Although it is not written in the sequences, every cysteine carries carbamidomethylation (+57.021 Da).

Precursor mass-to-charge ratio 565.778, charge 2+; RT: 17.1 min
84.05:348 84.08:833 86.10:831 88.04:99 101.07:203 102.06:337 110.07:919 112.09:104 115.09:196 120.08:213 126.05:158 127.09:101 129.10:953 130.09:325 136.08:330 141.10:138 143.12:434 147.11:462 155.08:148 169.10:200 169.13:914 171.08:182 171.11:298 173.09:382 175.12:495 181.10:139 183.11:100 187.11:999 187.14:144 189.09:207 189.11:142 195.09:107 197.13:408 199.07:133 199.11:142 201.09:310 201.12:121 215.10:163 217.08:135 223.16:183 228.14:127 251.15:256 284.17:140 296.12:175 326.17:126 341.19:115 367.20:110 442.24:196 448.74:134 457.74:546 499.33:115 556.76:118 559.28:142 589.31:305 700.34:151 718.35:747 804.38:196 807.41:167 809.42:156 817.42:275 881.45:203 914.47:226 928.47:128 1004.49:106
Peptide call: ESPVEFTGHK
Match confidence: near certain
Chemical formula: C50H75N13O17
Theoretical neutral mass: 1129.5404 Da
Matched intensity: 43%
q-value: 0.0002
Protein: Polynucleotide 5'-hydroxyl-kinase NOL9 (NOL9, Q5SY16)
Organism: Homo sapiens
Fragment assignments:
  84.05 E-H2O immonium
  84.08 K-NH3 immonium
  102.06 a1
  110.07 H immonium
  120.08 F immonium
  129.10 y1-H2O
  130.09 y1-NH3
  147.11 y1
  189.09 a2
  199.07 b2-H2O
  217.08 b2
  284.17 y2
  296.12 b3-H2O
  341.19 y3
  442.24 y4
  457.74 y8^2
  589.31 y5
  700.34 y6-H2O
  718.35 y6
  817.42 y7
  914.47 y8

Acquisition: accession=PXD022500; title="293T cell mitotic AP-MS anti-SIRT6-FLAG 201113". This sample is of Homo sapiens origin. Experimental condition: strain: HEK293T; material: cells; treatment: paclitaxel (mitotic arrest); time: mitosis; medium: DMEM with 10% fetal bovine serum; extract: anti-FLAG immunoprecipitation, in-gel digest. Enzyme: trypsin. Instrument = Q Exactive HF; fragmentation = HCD.